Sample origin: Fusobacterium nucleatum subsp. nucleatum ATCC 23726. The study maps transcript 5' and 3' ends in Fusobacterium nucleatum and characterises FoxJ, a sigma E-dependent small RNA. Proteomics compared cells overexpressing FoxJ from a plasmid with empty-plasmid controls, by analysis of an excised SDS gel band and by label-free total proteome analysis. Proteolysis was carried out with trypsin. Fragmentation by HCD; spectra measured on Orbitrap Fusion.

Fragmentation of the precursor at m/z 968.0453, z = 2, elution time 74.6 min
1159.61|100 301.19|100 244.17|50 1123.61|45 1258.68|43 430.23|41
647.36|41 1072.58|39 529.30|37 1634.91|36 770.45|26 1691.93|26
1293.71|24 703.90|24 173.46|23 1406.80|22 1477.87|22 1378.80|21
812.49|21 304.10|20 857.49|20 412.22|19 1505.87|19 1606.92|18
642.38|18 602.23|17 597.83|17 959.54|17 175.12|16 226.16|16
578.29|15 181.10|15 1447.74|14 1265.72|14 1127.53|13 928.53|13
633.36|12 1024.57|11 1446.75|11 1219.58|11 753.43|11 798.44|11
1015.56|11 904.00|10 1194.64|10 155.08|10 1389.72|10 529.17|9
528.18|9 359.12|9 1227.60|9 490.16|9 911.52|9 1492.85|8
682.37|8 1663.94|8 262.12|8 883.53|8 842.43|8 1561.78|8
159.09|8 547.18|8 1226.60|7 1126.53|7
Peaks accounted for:
y2	244.17
y3	301.19
y4	430.23
y5	529.30
y6	642.38
y8	812.49
y10	1024.57
y15	1492.85
y17^2	904.00
b7	798.44
b8	911.52
b10	1123.61
b11	1194.64
b11^2	597.83
b12	1293.71
b12^2	647.36
b13	1406.80
b13^2	703.90
b14	1505.87
b14^2	753.43
b15	1634.91
b16	1691.93
y2-H2O	226.16
y4-H2O	412.22
a8	883.53
a12	1265.72
a13	1378.80
a14	1477.87
a15	1606.92
a16	1663.94
precursor-NH3^2	959.54
internal GP	155.08
imm W	159.09
Top candidate: KWQAAGRLPDAVIVEGPK (99%)
PTMs: none
Theoretical neutral mass: 1934.0738 Da
Mass error: +1.2 ppm
Intensity explained: 59%
From protein: Oxidoreductase, 2-nitropropane dioxygenase family protein (HMPREF0397_0307, D5RAS2)
Protein positions: 159-176
Order taken from the database: W2-Q3, A4-R7, P9-D10, P17-K18
Probable co-eluting peptide: MGDADGMVSGSASPTANVLR, 2+, precursor 968.45. Ions: y1 175.12, b3 304.10, b5 490.16, b6 547.18, y7 770.45, y8 857.49, y9 928.53, y10 1015.56, y11 1072.58, y12 1159.61, y13 1258.68, y14 1389.72, y15 1446.75, y16 1561.78